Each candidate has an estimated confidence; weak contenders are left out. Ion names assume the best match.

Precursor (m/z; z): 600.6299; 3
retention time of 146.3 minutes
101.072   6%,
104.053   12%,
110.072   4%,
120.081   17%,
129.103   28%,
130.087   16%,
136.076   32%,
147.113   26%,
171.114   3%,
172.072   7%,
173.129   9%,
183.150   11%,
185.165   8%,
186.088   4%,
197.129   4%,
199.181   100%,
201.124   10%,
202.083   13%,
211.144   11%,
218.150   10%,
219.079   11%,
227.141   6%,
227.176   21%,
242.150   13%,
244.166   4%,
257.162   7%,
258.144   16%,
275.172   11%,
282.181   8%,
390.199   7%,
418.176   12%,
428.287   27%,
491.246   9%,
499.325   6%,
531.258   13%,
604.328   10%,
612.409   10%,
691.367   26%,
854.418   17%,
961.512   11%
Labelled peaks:
147.113  y1 +K
275.172  y2 +Q
390.199  y3 +D
491.246  y4 +T
604.328  y5 +L
691.367  y6 +S
854.418  y7 +Y
219.079  b2 +M(ox)A
418.176  b4 +AQ
531.258  b5 +I
129.103  y1-H2O
130.087  y1-NH3
257.162  y2-H2O
258.144  y2-NH3
101.072  imm(Q)
104.053  imm(M)
136.076  imm(Y)
Hits:
1. M(ox)AAQIIGNMYSLTDQK, probability 0.99
Precursor error: +4.7 ppm; Share of listed intensity explained: 45%; Protein's organism: Homo sapiens

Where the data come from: The biological material was derived from Homo sapiens. Conditions of this sample: method: Q Exactive, LC-MS/MS. The digesting enzyme was trypsin. The spectra were recorded with HCD fragmentation.